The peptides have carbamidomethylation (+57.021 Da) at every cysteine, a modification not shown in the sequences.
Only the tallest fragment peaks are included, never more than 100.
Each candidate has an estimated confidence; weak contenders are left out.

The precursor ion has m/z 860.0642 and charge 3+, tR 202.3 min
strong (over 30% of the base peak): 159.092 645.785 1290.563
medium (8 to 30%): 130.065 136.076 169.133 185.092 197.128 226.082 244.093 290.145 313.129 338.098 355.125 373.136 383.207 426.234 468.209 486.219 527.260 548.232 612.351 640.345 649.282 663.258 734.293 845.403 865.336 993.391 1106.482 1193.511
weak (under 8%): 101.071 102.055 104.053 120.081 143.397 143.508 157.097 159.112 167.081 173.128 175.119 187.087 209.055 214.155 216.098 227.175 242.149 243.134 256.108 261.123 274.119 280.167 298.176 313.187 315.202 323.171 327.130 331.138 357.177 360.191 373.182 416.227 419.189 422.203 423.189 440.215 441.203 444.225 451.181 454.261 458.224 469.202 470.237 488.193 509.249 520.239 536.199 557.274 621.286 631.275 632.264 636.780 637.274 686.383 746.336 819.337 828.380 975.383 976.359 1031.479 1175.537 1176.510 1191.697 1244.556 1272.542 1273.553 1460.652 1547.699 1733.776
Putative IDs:
1. ENEIYPVWSGLPSLQMADEES[+27.9949]R, 90%
PTMs: formylation on S21; Elemental formula: C112H168N28O40S; Mass error: +0.6 ppm; Explained intensity: 83%; Cleavages seen: 19 of 21; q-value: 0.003; From protein: Prolactin (PRL, P01236); Protein positions: 171-192; Order not shown by the fragments: E1-N2, S9-G10
Ions assigned: 101.071 (Q immonium), 102.055 (a1), 104.053 (M immonium), 136.076 (Y immonium), 157.097 (int(PS-CO)), 159.092 (W immonium), 167.081 (int(PS-H2O)), 169.133 (int(PV-CO)), 175.119 (y1), 185.092 (int(PS)), 197.128 (int(PV)), 214.155 (int(LQ-CO)), 216.098 (a2), 226.082 (b2-H2O), 242.149 (int(LQ)), 243.134 (int(EI)), 244.093 (b2), 256.108 (int(WS-H2O)), 261.123 (int(YP)), 274.119 (int(WS)), 280.167 (int(LPS-H2O)), 290.145 (y2), 298.176 (int(LPS)), 313.129 (int(WSG-H2O)), 331.138 (int(WSG)), 355.125 (b3-H2O), 357.177 (int(NEI)), 360.191 (int(YPV)), 373.136 (b3), 383.207 (int(PVW)), 419.189 (y3), 426.234 (int(PSLQ)), 444.225 (int(WSGL)), 458.224 (a4), 468.209 (b4-H2O), 470.237 (int(PVWS)), 486.219 (b4), 488.193 (y8-H2O(2+)), 520.239 (int(NEIY)), 527.260 (int(PVWSG)), 548.232 (y4), 557.274 (int(PSLQM)), 621.286 (a5), 631.275 (b5-H2O), 636.780 (y11-H2O(2+)), 637.274 (y11-NH3(2+)), 640.345 (int(PVWSGL)), 645.785 (y11(2+)), 649.282 (b5), 663.258 (y5), 734.293 (y6), 746.336 (b6), 828.380 (b7-NH3), 845.403 (b7), 865.336 (y7), 975.383 (y8-H2O), 976.359 (y8-NH3), 993.391 (y8), 1031.479 (b8), 1106.482 (y9), 1175.537 (b10), 1193.511 (y10), 1272.542 (y11-H2O), 1273.553 (y11-H2O iso1), 1290.563 (y11), 1547.699 (y14), 1733.776 (y15)

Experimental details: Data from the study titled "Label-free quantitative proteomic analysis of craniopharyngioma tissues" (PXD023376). The sample was taken from Homo sapiens. Sample conditions: material: tumor tissue; clinical group: adamantinomatous craniopharyngioma. For digestion, trypsin was used. Precursors were fragmented using HCD; instrument: Q Exactive Plus.